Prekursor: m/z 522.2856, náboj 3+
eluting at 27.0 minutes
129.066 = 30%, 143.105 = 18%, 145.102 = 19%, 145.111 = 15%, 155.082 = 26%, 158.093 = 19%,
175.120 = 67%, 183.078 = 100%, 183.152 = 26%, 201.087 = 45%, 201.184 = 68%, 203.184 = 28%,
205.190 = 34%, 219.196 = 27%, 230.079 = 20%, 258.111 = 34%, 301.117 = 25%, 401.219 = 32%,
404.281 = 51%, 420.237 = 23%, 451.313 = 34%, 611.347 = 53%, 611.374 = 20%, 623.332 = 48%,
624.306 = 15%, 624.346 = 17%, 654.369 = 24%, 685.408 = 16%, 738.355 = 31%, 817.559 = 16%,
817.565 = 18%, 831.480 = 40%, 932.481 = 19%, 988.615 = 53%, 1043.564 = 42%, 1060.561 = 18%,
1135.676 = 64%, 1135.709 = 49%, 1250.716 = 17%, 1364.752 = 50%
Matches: {"[Acetyl]-SAGGDFGNPLRK[iTRAQ8plex]": "strong"}
Modifications: acetylation on the N-terminus and an iTRAQ 8-plex tag on K12
Chemical formula: C61[13C]7H109N20[15N]O21
Theoretical neutral mass: 1563.8312 Da
Matched intensity: 32%
Cleavages seen: 7 of 11
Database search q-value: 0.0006
Order taken from the database: S1-A2, G7-N8, P9-R11
Ions assigned:
* 183.078 = b2-H2O
* 201.087 = b2
* 258.111 = b3
* 451.313 = y1
* 654.369 = y9^2+
* 817.559 = y4
* 988.615 = y6
* 1135.676 = y7
* 1250.716 = y8
* 1364.752 = y10

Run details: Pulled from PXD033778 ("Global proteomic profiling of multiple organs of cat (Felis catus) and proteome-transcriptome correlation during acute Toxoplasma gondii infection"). Sampled organism(s): Felis catus. Sample conditions: time: 7 days post-infection. Enzymatic digestion was performed using trypsin. Mass spectrometer used: TripleTOF 5600.